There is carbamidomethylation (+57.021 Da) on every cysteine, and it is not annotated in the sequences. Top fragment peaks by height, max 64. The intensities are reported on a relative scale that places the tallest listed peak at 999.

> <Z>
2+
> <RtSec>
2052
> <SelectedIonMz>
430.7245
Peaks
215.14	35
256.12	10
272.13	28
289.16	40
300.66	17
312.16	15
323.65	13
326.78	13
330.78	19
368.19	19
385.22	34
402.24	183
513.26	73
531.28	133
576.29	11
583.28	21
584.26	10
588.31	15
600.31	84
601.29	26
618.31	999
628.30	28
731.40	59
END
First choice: ELSDLQR (strong) or EISDIQR (very weak)
Leucine and isoleucine cannot be told apart here.
Modified residues: none | Theoretical neutral mass: 859.4399 Da | Explained intensity: 73% | Order not fixed by the main ion series: D4-R7
What each peak is under the best match: {"215.14": "a2", "300.66": "y5-H2O^2", "312.16": "b3-H2O", "531.28": "y4", "600.31": "y5-H2O", "601.29": "y5-NH3", "618.31": "y5", "731.40": "y6"}

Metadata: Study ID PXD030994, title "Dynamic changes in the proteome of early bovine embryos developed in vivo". Origin (species): Bos taurus. The study follows proteome changes across preimplantation development of bovine embryos produced in vivo in superovulated, inseminated donor cows. Pools of embryos at successive stages (8-12 cell, morula, compact morula, blastocyst in these runs) were compared by label-free spectral counting, with pairwise comparisons between consecutive stages. The sample: strain: Holstein (donor dams); material: pooled embryos; setting: developed in vivo; time: 8-12 cell stage. Proteins were proteolysed with trypsin. The instrument in this experiment was timsTOF Pro.